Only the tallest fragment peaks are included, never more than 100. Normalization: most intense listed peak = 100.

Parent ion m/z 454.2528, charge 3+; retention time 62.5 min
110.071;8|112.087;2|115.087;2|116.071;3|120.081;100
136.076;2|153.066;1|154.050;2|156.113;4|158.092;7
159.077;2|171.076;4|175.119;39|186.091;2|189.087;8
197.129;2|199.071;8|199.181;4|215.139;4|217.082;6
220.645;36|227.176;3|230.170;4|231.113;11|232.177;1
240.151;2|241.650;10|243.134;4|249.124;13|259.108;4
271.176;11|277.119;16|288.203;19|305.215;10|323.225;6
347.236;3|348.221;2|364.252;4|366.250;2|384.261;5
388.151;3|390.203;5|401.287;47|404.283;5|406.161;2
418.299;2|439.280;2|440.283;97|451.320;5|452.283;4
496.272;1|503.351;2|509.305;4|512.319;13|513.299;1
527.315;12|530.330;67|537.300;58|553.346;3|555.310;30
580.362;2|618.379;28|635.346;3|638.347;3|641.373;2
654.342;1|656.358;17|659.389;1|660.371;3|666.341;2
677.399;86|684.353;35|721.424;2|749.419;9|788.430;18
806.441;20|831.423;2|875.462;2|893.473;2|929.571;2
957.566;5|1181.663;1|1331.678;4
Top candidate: [TMTpro]-YSEFELLR
Posterior probability: 99%
Other contenders: none found
Modified residues: a TMTpro tag on the N-terminus
Formula: C57[13C]7H98N12[15N]2O18
Theoretical neutral mass: 1359.7359 Da
Precursor mass error: +0.5 ppm
Explained intensity: 80%
Bonds covered: 7 of 7
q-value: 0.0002
Fragment matches: {"120.08": "imm. F", "440.28": "a1", "677.40": "y5", "530.33": "y4", "537.30": "b2-H2O", "401.29": "y3", "175.12": "y1", "684.35": "b3", "555.31": "b2", "806.44": "y6", "288.20": "y2", "788.43": "y6-H2O", "656.36": "a3", "277.12": "int(EF)", "249.12": "int(EF-CO)", "512.32": "y4-H2O", "527.32": "a2", "271.18": "y2-NH3", "305.22": "intact tag", "189.09": "int(SE-CO)", "199.07": "int(SE-H2O)", "158.09": "y1-NH3", "217.08": "int(SE)", "384.26": "y3-NH3", "390.20": "int(FEL)", "199.18": "int(LL-CO)", "243.13": "int(EL)", "259.11": "int(EF-H2O)", "215.14": "int(EL-CO)", "388.15": "int(EFE-H2O)", "227.18": "int(LL)", "660.37": "y5-NH3", "893.47": "y7", "112.09": "imm. R-NH3", "875.46": "y7-H2O", "136.08": "imm. Y", "406.16": "int(EFE)", "666.34": "b3-H2O", "831.42": "b4", "513.30": "y4-NH3", "659.39": "y5-H2O"}

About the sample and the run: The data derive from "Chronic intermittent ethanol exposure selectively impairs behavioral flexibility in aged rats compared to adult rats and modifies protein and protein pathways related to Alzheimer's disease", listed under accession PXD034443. The biological source of the sample is Rattus norvegicus. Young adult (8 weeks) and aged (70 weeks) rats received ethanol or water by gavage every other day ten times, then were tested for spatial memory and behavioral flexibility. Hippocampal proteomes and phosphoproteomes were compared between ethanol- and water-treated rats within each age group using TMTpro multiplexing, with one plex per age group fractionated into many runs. Digestion of the proteins employed trypsin. Instrument = Q Exactive HF.